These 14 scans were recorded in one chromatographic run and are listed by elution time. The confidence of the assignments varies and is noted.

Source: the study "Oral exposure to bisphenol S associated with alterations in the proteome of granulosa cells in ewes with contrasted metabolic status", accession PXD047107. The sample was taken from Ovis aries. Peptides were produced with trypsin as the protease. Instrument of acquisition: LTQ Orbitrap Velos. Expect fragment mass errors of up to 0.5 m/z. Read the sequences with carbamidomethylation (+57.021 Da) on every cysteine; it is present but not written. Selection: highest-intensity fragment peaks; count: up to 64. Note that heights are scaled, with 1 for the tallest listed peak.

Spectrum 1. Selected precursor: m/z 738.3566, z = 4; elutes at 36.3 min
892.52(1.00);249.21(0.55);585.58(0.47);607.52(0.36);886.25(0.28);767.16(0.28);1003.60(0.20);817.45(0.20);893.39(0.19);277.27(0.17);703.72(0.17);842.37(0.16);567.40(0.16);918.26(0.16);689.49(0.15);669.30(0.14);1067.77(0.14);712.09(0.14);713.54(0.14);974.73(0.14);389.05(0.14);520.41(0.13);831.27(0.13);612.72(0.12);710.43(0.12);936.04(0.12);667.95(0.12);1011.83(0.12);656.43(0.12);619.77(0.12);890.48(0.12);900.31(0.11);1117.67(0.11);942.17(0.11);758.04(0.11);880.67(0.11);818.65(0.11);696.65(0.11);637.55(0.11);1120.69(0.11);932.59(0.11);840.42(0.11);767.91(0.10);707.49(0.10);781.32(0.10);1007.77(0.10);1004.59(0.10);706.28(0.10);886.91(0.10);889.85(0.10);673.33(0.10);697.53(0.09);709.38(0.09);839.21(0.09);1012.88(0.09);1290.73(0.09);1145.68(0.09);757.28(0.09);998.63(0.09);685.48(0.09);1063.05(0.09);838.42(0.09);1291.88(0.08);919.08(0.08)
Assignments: -
What it could be: no confident match
Observed mass: 2949.397 Da

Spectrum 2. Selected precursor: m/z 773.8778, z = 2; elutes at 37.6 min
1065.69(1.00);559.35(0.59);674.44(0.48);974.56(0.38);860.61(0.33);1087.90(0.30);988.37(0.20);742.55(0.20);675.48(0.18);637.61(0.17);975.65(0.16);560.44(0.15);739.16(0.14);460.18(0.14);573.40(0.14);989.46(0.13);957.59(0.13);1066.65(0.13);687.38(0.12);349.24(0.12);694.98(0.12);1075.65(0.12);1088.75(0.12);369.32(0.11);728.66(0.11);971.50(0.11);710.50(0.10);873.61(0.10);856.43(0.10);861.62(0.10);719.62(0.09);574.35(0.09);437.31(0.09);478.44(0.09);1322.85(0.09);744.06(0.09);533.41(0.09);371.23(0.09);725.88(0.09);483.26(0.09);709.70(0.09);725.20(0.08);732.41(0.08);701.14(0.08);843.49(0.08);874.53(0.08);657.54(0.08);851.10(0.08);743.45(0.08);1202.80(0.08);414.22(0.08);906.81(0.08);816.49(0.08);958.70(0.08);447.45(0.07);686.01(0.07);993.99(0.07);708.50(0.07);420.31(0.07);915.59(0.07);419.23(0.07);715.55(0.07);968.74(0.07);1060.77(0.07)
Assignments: 559.35 -> y5, 674.44 -> y6 +N(+0.98), 860.61 -> y7 +W, 974.56 -> y8 +N, 1202.80 -> y10 +DL, 637.61 -> y11++ +A, 694.98 -> y12++ +D, 460.18 -> b5, 573.40 -> b6 +L, 687.38 -> b7 +N, 873.61 -> b8 +W, 988.37 -> b9 +N(+0.98), 657.54 -> y6-NH3, 843.49 -> y7-NH3, 957.59 -> y8-NH3, 686.01 -> y12-H2O++, 856.43 -> b8-NH3, 971.50 -> b9-NH3, 560.44 -> y5 isotope, 675.48 -> y6 isotope, 861.62 -> y7 isotope, 958.70 -> y8-NH3 isotope, 975.65 -> y8 isotope, 989.46 -> b9 isotope
What it could be:
1. ASDADLNWN(+0.98)NLKGK (0.98)
Formula: C66H103N19O24
Error: -0.8 ppm
Observed mass: 1545.741 Da

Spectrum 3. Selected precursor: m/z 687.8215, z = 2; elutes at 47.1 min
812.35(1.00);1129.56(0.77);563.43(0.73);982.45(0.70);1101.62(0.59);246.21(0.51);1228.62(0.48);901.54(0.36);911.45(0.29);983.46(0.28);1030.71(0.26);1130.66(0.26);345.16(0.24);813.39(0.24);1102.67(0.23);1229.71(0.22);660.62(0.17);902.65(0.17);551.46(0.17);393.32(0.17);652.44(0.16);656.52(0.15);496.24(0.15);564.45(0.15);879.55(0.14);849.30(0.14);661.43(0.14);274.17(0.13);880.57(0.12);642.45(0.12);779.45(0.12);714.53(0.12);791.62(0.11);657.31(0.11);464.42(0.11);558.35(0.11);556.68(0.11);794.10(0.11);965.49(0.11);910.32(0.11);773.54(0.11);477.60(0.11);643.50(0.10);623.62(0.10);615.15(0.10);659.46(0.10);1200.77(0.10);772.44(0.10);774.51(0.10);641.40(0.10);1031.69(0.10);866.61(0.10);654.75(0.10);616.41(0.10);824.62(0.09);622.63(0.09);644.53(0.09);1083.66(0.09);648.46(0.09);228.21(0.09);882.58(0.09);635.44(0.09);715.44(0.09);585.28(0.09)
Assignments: 393.32 -> y3 +FVK, 464.42 -> y4 +A, 563.43 -> y5 +V, 901.54 -> y9, 1030.71 -> y10 +E, 1101.62 -> y11 +A, 551.46 -> y11++, 274.17 -> b2 +CL, 345.16 -> b3 +A, 812.35 -> b8, 911.45 -> b9 +V, 982.45 -> b10 +A, 1129.56 -> b11 +F, 1228.62 -> b12 +V, 228.21 -> y2-H2O, 246.21 -> y2 or a2, 564.45 -> y5 isotope, 813.39 -> b8 isotope, 902.65 -> y9 isotope, 983.46 -> b10 isotope, 1031.69 -> y10 isotope, 1102.67 -> y11 isotope, 1130.66 -> b11 isotope, 1229.71 -> b12 isotope
What it could be:
1. CLAEGSGDVAFVK plus a sodium ion in place of a proton (+21.982 Da), site not determined (0.90)
Observed mass: 1373.628 Da

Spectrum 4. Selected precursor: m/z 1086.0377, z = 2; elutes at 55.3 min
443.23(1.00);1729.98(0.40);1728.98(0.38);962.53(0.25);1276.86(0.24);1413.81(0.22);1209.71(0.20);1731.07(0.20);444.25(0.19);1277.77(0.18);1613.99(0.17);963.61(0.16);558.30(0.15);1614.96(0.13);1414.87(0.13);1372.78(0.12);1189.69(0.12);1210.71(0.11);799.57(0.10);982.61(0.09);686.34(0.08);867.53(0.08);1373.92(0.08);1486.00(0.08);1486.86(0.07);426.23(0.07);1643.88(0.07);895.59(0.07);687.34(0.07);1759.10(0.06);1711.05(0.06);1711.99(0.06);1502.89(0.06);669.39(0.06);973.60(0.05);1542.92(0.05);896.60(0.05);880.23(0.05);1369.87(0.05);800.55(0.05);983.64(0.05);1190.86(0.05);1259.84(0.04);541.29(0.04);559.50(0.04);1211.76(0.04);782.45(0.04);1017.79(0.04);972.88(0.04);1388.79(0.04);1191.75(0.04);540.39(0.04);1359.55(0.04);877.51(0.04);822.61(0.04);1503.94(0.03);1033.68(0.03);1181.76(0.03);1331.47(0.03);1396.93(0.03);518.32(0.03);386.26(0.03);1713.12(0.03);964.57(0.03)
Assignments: 386.26 -> y3 +PNR, 443.23 -> y4 +G, 558.30 -> y5 +N(+0.98), 686.34 -> y6 +Q, 799.57 -> y7 +L, 962.53 -> y8 +Y, 1189.69 -> y10 +NI, 1276.86 -> y11 +S, 1413.81 -> y12 +H, 1542.92 -> y13 +E, 1643.88 -> y14 +T, 822.61 -> y14++, 880.23 -> y15++ +D, 895.59 -> b8, 982.61 -> b9 +S, 1209.71 -> b11 +NI, 1372.78 -> b12 +Y, 1486.00 -> b13 +L, 1613.99 -> b14 +Q, 1728.98 -> b15 +N(+0.98), 426.23 -> y4-NH3, 540.39 -> y5-H2O, 541.29 -> y5-NH3, 669.39 -> y6-NH3, 782.45 -> y7-NH3, 877.51 -> b8-H2O, 1711.05 -> b15-H2O, 867.53 -> a8, 1181.76 -> a11, 444.25 -> y4 isotope, 559.50 -> y5 isotope, 800.55 -> y7 isotope, 963.61 -> y8 isotope, 983.64 -> b9 isotope, 1190.86 -> y10 isotope, 1210.71 -> b11 isotope, 1277.77 -> y11 isotope, 1373.92 -> b12 isotope, 1414.87 -> y12 isotope, 1486.86 -> b13 isotope, 1614.96 -> b14 isotope, 1729.98 -> b15 isotope
What it could be:
1. LISVDTEHSNIYLQN(+0.98)GPNR (0.98)
Formula: C93H147N27O33
Error: -2.1 ppm
Observed mass: 2170.061 Da

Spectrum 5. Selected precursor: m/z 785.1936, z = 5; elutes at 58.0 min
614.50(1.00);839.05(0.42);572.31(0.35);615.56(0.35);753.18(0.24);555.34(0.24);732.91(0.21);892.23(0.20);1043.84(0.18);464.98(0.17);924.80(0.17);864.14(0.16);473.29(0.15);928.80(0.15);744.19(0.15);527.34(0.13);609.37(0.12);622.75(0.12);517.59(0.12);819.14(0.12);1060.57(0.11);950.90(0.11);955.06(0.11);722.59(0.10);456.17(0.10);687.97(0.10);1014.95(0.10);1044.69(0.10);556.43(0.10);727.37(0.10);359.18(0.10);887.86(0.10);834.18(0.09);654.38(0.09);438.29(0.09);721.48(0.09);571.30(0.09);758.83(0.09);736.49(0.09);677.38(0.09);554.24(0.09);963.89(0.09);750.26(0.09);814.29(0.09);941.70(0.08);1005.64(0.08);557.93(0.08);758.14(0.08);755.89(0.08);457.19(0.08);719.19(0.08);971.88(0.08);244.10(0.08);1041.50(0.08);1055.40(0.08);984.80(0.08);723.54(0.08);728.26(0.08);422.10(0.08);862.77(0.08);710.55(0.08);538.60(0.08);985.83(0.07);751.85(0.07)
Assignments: 517.59 -> y4, 614.50 -> y5 +P, 928.80 -> y8 +SNI, 464.98 -> y8++, 1043.84 -> y9 +N(+0.98), 622.75 -> y11++ +TV, 359.18 -> b3 +DNE, 473.29 -> b4 +N, 572.31 -> b5 +V, 710.55 -> y6-NH3, 555.34 -> b5-NH3, 654.38 -> b6-NH3, 556.43 -> b5-NH3 isotope, 615.56 -> y5 isotope, 1044.69 -> y9 isotope
What it could be:
1. DNENVVNEYSSHLEKHQLYIHETVN(+0.98)SNIPTKLR (0.50)
2. DNENVVN(+0.98)EYSSHLEKHQLYIHETVNSNIPTKLR (0.15)
3. DNENVVNEYSSHLEKHQLYIHETVNSN(+0.98)IPTKLR (0.05)
Same sequence; the site is what is uncertain.
Observed mass: 3920.932 Da

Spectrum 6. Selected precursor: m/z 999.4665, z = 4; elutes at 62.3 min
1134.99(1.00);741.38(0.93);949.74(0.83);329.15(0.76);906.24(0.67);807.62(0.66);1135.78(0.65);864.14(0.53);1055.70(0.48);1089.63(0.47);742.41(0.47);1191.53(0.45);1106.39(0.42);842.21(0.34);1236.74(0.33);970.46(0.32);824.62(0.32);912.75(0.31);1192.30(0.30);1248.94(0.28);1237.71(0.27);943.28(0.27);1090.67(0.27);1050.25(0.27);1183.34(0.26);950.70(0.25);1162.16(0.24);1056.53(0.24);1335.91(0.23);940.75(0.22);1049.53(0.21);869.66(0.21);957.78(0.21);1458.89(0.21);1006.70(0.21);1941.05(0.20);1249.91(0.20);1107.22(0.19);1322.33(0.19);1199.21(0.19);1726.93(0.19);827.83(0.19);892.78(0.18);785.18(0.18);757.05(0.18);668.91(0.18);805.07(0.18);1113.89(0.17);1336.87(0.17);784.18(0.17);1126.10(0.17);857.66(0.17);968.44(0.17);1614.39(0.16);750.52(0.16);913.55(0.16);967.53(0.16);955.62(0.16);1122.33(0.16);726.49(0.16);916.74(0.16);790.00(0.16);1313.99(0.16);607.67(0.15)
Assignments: 329.15 -> y3 +GPR, 869.66 -> y8, 1089.63 -> y10 +GY, 1236.74 -> y11 +F, 1006.70 -> y17++, 1055.70 -> y18++ +V, 1106.39 -> y19++ +T, 1134.99 -> y20++ +G, 1191.53 -> y21++ +I, 1248.94 -> y22++ +D, 1162.16 -> y30+++, 842.21 -> b7, 970.46 -> b8 +K, 1335.91 -> b11 +HEV, 807.62 -> b13++ +YD, 1726.93 -> b14 +I, 864.14 -> b14++, 892.78 -> b15++ +G, 943.28 -> b16++ +T, 1126.10 -> y20-H2O++, 741.38 -> y7 or b6, 1090.67 -> y10 isotope, 1237.71 -> y11 isotope, 1336.87 -> b11 isotope
What it could be:
1. YGYQTQTKHEVYDIGTVLSYN(+0.98)CHFGYKPEADGPR (0.85)
Formula: C179H256N46O57S
Error: +2.5 ppm
Organism: Ovis aries
Observed mass: 3993.837 Da

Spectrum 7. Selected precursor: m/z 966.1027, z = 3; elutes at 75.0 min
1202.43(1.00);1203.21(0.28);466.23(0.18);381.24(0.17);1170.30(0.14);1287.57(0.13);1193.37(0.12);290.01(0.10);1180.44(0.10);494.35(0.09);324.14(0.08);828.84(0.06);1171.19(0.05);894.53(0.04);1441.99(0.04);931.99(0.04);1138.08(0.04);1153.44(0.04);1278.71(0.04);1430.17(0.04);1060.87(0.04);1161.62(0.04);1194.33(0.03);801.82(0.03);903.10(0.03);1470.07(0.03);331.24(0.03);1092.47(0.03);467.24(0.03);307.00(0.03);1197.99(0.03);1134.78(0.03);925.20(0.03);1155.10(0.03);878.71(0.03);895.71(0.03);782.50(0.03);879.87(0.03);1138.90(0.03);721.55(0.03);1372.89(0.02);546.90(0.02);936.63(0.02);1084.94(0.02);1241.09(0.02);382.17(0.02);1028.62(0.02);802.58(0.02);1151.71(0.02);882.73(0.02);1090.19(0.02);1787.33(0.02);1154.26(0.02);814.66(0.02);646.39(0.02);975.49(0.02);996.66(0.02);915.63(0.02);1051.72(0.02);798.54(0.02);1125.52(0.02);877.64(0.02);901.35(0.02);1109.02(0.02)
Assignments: 877.64 -> y8, 1092.47 -> y10 +SQ, 546.90 -> y10++, 1060.87 -> y18++, 1202.43 -> y21++ +PGE, 1287.57 -> y23++ +GI, 324.14 -> b2 +YC, 381.24 -> b3 +G, 494.35 -> b4 +I, 782.50 -> b13++, 903.10 -> b15++ +KI, 646.39 -> y6-NH3, 1193.37 -> y21-H2O++, 466.23 -> a4, 382.17 -> b3 isotope
What it could be:
1. YCGIPGEYWLGNDKISQLTNM(+15.99)GPTK with a calcium ion in place of two protons (+37.947 Da) (unlocalised) (0.40)
Observed mass: 2895.286 Da

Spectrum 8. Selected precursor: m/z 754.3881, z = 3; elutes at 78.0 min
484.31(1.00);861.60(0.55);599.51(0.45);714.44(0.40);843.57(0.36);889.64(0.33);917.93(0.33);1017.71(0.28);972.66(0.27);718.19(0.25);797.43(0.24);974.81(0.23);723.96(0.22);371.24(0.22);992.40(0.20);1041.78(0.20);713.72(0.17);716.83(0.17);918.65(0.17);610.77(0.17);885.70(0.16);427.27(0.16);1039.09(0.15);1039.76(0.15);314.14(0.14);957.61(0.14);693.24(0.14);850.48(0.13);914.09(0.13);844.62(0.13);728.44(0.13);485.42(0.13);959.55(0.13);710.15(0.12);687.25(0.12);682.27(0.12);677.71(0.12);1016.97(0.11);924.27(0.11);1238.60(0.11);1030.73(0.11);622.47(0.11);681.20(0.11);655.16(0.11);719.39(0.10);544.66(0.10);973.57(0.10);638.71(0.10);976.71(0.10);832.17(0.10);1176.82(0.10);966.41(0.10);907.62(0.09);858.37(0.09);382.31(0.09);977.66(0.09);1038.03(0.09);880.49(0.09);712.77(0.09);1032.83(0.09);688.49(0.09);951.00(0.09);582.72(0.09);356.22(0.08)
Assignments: -
What it could be: no confident match
Observed mass: 2260.142 Da

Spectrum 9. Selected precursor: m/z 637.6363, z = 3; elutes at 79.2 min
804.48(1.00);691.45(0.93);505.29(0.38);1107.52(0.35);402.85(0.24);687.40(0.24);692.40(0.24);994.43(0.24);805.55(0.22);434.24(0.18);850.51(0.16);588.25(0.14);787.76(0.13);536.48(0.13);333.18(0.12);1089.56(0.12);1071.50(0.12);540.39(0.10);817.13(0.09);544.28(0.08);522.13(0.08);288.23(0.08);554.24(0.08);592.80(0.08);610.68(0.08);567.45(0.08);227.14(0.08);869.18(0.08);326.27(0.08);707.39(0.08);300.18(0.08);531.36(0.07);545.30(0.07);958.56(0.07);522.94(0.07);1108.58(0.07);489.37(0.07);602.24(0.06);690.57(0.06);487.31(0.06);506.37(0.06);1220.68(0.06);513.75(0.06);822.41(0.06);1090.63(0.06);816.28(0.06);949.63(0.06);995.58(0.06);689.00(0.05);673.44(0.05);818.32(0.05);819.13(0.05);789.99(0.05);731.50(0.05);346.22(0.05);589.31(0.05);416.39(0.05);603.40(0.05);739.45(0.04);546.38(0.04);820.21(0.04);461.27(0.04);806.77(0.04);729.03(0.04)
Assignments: 333.18 -> y2 +WK, 434.24 -> y3 +T, 505.29 -> y4 +A, 691.45 -> y5 +W, 346.22 -> y5++, 804.48 -> y6 +I, 1089.56 -> y9 +N(+0.98)GI, 869.18 -> y15++, 544.28 -> b6, 707.39 -> b7 +Y, 822.41 -> b8 +D, 994.43 -> b10 +N(+0.98)G, 1107.52 -> b11 +I, 554.24 -> b11++, 1220.68 -> b12 +I, 610.68 -> b12++, 739.45 -> b14++ +WA, 789.99 -> b15++ +T, 673.44 -> y5-H2O, 536.48 -> y9-H2O++, 402.85 -> b8-H2O++ or y6++, 506.37 -> y4 isotope, 692.40 -> y5 isotope, 805.55 -> y6 isotope, 995.58 -> b10 isotope, 1090.63 -> y9 isotope, 1108.58 -> b11 isotope
What it could be:
1. SSTPNGYDN(+0.98)GIIWATWK (0.95)
Formula: C87H123N21O28
Error: +1.3 ppm
Observed mass: 1909.887 Da

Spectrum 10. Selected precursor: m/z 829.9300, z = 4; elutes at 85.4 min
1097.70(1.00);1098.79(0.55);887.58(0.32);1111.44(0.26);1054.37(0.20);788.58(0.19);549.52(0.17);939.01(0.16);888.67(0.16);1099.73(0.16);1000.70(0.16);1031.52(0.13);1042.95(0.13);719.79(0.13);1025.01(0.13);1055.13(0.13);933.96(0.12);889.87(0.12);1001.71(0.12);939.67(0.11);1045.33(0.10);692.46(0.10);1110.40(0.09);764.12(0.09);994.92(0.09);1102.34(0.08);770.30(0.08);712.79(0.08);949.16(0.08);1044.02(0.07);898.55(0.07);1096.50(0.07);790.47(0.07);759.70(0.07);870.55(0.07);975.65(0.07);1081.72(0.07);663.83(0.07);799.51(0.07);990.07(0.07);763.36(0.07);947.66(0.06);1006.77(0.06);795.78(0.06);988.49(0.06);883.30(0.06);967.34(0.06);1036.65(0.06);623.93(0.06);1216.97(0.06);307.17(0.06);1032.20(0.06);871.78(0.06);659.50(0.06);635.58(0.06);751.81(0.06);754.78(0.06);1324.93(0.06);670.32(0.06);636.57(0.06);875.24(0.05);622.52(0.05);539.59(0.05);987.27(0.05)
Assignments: -
What it could be: no confident match
Observed mass: 3315.691 Da

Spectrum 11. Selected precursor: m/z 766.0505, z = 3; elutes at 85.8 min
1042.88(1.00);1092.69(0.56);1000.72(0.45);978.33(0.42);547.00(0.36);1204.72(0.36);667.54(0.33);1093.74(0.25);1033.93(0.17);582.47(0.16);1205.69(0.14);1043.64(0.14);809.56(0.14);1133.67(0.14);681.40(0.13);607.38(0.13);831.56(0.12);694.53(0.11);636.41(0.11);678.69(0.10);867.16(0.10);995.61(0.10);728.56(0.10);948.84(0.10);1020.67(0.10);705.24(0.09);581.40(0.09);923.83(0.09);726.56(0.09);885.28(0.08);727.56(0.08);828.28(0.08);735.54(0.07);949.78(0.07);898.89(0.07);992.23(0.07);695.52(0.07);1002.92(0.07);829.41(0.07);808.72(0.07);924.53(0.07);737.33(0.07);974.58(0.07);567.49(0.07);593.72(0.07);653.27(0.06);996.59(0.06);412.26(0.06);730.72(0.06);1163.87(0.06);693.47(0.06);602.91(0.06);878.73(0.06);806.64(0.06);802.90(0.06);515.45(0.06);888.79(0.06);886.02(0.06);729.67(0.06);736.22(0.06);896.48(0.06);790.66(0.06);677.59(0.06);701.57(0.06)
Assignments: 582.47 -> y4, 681.40 -> y5 +V, 809.56 -> y6 +Q, 995.61 -> y7 +W, 1092.69 -> y8 +P, 547.00 -> y8++, 667.54 -> y11++ +GLA, 828.28 -> y14++ +AE(+21.98)V, 978.33 -> y17++ +GQD, 1042.88 -> y18++ +E, 1020.67 -> b10, 1133.67 -> b11 +L, 567.49 -> b11++, 1204.72 -> b12 +A, 602.91 -> b12++, 735.54 -> b14-H2O++, 996.59 -> y7 isotope, 1093.74 -> y8 isotope, 1205.69 -> b12 isotope
What it could be:
1. IVEGQDAEVGLAPWQVM(+15.99)LFR and a sodium ion in place of a proton (+21.982 Da), position not fixed by the fragments (0.90)
Observed mass: 2295.130 Da

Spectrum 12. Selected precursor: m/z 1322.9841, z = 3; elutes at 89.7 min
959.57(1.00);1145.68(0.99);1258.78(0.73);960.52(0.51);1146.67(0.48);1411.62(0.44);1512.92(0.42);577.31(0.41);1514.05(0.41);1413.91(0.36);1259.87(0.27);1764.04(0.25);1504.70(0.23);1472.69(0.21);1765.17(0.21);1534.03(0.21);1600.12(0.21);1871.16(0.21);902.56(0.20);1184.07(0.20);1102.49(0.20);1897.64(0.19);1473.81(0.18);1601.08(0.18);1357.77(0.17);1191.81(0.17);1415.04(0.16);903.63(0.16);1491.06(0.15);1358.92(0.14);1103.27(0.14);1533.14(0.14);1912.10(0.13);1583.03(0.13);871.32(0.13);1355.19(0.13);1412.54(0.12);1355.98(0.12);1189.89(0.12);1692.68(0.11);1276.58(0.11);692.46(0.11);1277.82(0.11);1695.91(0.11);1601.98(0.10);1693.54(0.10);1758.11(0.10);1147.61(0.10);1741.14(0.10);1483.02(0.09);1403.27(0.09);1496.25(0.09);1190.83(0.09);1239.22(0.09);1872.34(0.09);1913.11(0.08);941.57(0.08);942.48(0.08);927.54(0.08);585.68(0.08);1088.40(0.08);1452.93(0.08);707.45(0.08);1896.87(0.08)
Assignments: 577.31 -> y5, 692.46 -> y6 +D, 902.56 -> y8 +PL, 959.57 -> y9 +G, 1145.68 -> y10 +W, 1258.78 -> y11 +L, 1357.77 -> y12 +V, 1472.69 -> y13 +D, 1764.04 -> y15 +YQ, 1692.68 -> y30++, 1871.16 -> y33++ +LQ(+0.98)D, 1355.19 -> b24++, 1411.62 -> b25++ +L, 1504.70 -> b26++ +W, 1695.91 -> b30++, 1896.87 -> b34++, 1239.22 -> b22-H2O++, 941.57 -> y9-H2O or b25+++, 1184.07 -> y21++ or b21++, 1583.03 -> b14-H2O or y14-H2O, 1741.14 -> y31-H2O++ or b16-H2O, 960.52 -> y9 isotope, 1146.67 -> y10 isotope, 1259.87 -> y11 isotope, 1358.92 -> y12 isotope, 1473.81 -> y13 isotope, 1765.17 -> y15 isotope
What it could be:
1. LLLQ(+0.98)DTDRFSSHVSGTLGQFYQDVLWGPLDTADDR (0.50)
2. LLLQDTDRFSSHVSGTLGQFYQ(+0.98)DVLWGPLDTADDR (0.10)
3. LLLQDTDRFSSHVSGTLGQ(+0.98)FYQDVLWGPLDTADDR (0.10)
Same sequence; the site is what is uncertain.
Observed mass: 3965.930 Da

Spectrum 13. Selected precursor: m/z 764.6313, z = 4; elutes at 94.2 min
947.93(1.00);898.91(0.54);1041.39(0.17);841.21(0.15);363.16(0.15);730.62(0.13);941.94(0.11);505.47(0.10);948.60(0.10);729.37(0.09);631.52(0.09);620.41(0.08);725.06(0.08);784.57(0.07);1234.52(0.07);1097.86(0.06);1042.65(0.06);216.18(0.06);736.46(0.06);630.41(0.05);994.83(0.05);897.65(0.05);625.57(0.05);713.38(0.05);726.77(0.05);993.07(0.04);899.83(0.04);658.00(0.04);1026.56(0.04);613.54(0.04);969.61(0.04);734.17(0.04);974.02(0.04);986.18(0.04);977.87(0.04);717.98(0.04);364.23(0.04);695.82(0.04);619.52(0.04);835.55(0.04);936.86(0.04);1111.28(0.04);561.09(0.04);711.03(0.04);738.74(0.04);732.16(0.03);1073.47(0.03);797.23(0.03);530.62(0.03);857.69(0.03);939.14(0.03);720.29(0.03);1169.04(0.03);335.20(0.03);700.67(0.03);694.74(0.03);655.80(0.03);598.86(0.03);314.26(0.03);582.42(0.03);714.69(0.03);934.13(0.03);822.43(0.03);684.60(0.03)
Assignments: 505.47 -> y5, 620.41 -> y6 +N(+0.98), 784.57 -> y14++, 841.21 -> y15++ +I, 897.65 -> y16++ +I, 1041.39 -> y18++ +WT, 898.91 -> y23+++, 216.18 -> b2 +SQ, 363.16 -> b3 +F, 730.62 -> y7-H2O, 941.94 -> y24-H2O+++ or y24-NH3+++, 947.93 -> y17++ or y24+++, 364.23 -> b3 isotope
What it could be:
1. SQFPESWLWTIIDDFKQADKN(+0.98)GISTK (0.95)
Formula: C140H207N33O44
Error: -0.4 ppm
Observed mass: 3054.496 Da

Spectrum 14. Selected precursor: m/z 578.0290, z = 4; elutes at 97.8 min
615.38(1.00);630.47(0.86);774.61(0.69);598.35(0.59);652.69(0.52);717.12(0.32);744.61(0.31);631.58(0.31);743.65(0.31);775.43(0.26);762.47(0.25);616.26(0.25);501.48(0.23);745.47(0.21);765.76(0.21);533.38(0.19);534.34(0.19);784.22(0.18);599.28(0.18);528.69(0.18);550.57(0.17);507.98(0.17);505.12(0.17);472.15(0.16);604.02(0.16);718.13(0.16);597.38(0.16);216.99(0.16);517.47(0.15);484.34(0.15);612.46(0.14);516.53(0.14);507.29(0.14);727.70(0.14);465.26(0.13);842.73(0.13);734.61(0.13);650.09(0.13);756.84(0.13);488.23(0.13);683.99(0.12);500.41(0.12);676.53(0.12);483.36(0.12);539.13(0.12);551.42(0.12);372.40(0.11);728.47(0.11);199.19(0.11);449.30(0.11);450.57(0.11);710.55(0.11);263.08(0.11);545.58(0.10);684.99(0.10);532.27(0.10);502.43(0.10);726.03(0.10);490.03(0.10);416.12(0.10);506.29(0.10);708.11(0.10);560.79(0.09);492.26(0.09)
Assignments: 501.48 -> y4, 630.47 -> y5 +E, 743.65 -> y6 +I, 842.73 -> y7 +V, 717.12 -> y11++, 774.61 -> y12++ +D, 500.41 -> b4, 615.38 -> b5 +D, 762.47 -> b6 +F, 734.61 -> b11++, 612.46 -> y5-H2O, 597.38 -> b5-H2O, 598.35 -> b5-NH3, 483.36 -> b4-NH3 or y4-H2O, 502.43 -> y4 isotope, 599.28 -> b5-NH3 isotope, 616.26 -> b5 isotope, 631.58 -> y5 isotope
What it could be:
1. KLEEDFDEYIM(+15.99)VIEQIIK and a calcium ion in place of two protons (+37.947 Da), position not fixed by the fragments (0.90)
Observed mass: 2308.087 Da